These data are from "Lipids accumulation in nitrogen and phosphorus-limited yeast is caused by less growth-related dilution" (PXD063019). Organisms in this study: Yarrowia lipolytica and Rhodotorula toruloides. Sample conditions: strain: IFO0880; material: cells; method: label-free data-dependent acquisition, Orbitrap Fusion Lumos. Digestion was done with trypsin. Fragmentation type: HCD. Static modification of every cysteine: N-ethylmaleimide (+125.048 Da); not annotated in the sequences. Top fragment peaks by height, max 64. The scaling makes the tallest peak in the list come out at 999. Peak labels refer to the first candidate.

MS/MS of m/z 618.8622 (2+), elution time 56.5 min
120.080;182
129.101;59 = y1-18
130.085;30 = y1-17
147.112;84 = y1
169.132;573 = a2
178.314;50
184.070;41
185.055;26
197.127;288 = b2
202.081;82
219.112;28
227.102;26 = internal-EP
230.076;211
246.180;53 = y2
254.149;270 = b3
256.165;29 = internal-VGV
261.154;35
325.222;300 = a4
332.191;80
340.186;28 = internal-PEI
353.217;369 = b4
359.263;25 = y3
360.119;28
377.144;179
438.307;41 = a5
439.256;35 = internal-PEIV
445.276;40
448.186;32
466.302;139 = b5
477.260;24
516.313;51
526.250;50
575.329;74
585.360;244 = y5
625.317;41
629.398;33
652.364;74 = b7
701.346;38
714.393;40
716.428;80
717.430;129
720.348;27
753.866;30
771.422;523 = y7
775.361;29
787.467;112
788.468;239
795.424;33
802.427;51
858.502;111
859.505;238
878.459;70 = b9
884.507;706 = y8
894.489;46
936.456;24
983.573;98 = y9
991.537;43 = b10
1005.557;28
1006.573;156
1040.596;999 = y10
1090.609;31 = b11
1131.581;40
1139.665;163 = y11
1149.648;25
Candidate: PVGVIGEPEIVK (99%)
Modifications: none
Formula: C57H97N13O17
Calculated monoisotopic mass: 1235.7125 Da
Intensity explained: 66%
Bond coverage: 9 of 11
Order taken from the database: G6-E7, P8-E9